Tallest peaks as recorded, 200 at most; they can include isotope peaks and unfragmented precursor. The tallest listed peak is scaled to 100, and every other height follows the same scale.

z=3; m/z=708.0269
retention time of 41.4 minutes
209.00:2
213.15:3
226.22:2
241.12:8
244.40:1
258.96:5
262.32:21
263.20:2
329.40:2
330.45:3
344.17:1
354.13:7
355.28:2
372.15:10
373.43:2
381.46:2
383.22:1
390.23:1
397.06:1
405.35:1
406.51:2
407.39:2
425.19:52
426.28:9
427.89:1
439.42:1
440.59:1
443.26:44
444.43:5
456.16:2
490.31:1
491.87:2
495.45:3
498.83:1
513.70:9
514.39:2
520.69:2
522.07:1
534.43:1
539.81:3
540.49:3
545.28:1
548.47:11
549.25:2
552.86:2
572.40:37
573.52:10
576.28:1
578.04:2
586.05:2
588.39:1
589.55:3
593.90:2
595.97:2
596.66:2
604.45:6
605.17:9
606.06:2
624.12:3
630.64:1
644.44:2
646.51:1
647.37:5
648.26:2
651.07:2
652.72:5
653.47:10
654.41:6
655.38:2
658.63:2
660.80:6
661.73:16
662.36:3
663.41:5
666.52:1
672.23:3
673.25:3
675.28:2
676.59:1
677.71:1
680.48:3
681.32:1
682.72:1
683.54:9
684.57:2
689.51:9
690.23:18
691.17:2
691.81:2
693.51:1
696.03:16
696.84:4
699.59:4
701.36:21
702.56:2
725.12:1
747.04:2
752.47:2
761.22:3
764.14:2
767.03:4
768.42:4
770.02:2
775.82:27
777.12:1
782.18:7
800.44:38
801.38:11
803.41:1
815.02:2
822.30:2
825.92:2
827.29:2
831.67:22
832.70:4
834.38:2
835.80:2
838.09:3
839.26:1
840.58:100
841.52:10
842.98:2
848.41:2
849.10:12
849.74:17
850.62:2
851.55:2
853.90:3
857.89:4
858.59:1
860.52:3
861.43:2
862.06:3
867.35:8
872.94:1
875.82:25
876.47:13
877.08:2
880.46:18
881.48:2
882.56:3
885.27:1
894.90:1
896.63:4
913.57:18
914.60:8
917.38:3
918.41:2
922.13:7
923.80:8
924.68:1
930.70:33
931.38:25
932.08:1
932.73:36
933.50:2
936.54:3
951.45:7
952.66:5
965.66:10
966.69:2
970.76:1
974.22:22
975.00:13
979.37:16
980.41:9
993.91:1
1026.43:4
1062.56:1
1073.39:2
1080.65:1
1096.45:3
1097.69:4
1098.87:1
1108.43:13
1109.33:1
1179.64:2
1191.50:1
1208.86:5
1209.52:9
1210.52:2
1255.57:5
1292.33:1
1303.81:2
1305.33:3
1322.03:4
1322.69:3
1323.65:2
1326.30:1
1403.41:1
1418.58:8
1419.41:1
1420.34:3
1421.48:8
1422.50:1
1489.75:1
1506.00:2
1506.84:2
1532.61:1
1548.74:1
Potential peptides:
1. (+42.01)-SELAPEINEALIVEFYSR - fair, 80%
2. something unlisted - speculative, 20%
Observed mass: 2121.059 Da
Fragment assignments: 241.12 b2-H2O, 262.32 y2, 372.15 b3, 425.19 y3, 426.28 y3 isotope, 443.26 b4, 444.43 b4 isotope, 513.70 b9^2+ or y8^2+, 572.40 y4, 573.52 y4 isotope, 661.73 b12^2+ or y11-H2O^2+, 701.36 y5, 775.82 b14^2+, 800.44 y6, 801.38 y6 isotope, 831.67 y14-H2O^2+, 840.58 y14^2+, 849.74 b15^2+, 875.82 y15^2+, 913.57 y7, 914.60 y7 isotope, 930.70 b16^2+, 932.73 y16^2+, 965.66 b17-H2O^2+, 1096.45 b10, 1097.69 y9, 1098.87 y9 isotope, 1209.52 b11, 1210.52 b11 isotope, 1322.69 b12, 1323.65 b12 isotope

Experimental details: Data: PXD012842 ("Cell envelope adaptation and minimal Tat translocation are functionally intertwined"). The sample was obtained from Bacillus subtilis subsp. subtilis. Enzyme: trypsin. Peptides were fragmented with CID and the spectra were recorded on LTQ Orbitrap. Fragment tolerance: 0.5 m/z.